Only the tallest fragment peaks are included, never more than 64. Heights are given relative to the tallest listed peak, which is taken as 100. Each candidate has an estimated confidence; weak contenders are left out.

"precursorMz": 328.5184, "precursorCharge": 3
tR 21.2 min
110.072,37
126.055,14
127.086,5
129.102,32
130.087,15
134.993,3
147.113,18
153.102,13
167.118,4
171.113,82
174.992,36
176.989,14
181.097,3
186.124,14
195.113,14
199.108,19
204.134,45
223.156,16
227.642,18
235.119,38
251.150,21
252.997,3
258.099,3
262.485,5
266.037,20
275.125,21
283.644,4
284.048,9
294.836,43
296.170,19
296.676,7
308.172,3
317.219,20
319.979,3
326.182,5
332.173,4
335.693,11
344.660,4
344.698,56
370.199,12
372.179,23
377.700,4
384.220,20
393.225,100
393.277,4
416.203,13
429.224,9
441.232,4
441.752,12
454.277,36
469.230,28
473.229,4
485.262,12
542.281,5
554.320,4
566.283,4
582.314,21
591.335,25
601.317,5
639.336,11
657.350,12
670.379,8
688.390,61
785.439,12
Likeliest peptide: TPPPHHIGK (confident, 99%)
Molecular formula: C45H70N14O11; Precursor error: -1.5 ppm; Explained intensity: 79%; Backbone bonds with an ion: 8 of 8; Source protein: NADH dehydrogenase [ubiquinone] iron-sulfur protein 5 (NDUFS5, O43920); Protein positions: 93-101; Organism: Homo sapiens; Neutral mass: 982.533 Da; Order not fixed by the main ion series: none
Fragment annotation: 393.225: y7++, 171.113: a2, 688.390: y6, 344.698: y6++, 204.134: y2, 294.836: y8+++, 235.119: internal PH, 110.072: H immonium, 454.277: y4, 129.102: y1-H2O, 469.230: internal PPHH, 591.335: y5, 372.179: internal PHH, 582.314: internal PPHHI, 275.125: internal HH, 251.150: internal HI, 317.219: y3, 199.108: b2, 296.170: y5++, 147.113: y1, 227.642: y4++, 223.156: internal HI-CO, 130.087: y1-NH3, 186.124: y2-H2O, 195.113: internal PP, 785.439: y7, 485.262: internal PHHI, 441.752: y8++, 639.336: internal PPHHIG, 429.224: internal PPPH, 262.485: y7+++, 542.281: internal PHHIG, 566.283: internal PPPHH, 167.118: internal PP-CO, 332.173: internal PPH, 181.097: b2-H2O, 308.172: internal HIG

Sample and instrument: Source species: Homo sapiens. Precursors were fragmented using HCD.